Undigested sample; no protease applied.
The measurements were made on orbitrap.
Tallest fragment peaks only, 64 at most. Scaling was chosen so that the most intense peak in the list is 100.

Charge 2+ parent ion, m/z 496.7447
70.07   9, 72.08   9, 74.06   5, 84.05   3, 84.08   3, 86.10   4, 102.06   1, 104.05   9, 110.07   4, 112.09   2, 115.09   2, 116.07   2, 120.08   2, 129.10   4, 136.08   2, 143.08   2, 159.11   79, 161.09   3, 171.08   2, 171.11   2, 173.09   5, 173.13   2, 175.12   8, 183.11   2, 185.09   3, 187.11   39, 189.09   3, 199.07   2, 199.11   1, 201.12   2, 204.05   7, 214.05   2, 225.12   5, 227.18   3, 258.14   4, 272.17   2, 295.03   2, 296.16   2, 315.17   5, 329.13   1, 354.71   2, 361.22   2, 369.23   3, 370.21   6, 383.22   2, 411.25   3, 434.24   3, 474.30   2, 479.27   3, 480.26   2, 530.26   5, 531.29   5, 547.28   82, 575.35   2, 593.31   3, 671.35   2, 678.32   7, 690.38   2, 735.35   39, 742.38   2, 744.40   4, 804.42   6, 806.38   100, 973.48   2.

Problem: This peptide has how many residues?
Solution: 10 amino acid residues.

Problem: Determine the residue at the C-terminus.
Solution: Residue: arginine (R).

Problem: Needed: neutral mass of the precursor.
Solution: The calculation (m/z − 1.00728) × 2 returns 991.475 Da.

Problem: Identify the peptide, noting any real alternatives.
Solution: SVAGM[Oxidation]PATSR
Posterior probability: 0.90
Lower-ranked matches: SVAGMP[Oxidation]ATSR (0.10)

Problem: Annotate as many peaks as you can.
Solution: immonium P (70.07), immonium V (72.08), immonium T (74.06), immonium M (104.05), immonium R-NH3 (112.09), a(2) (159.11), TS-CO internal (161.09), TS-H2O internal (171.08), VA internal (171.11), AT internal (173.09), y(1) (175.12), b(2) (187.11), TS internal (189.09), b(3) (258.14), b(4) (315.17), y(4) (434.24), y(5) (531.29), y(7)-CH4SO (671.35), y(6) (678.32), y(7) (735.35), y(8)-CH4SO (742.38), y(8) (806.38)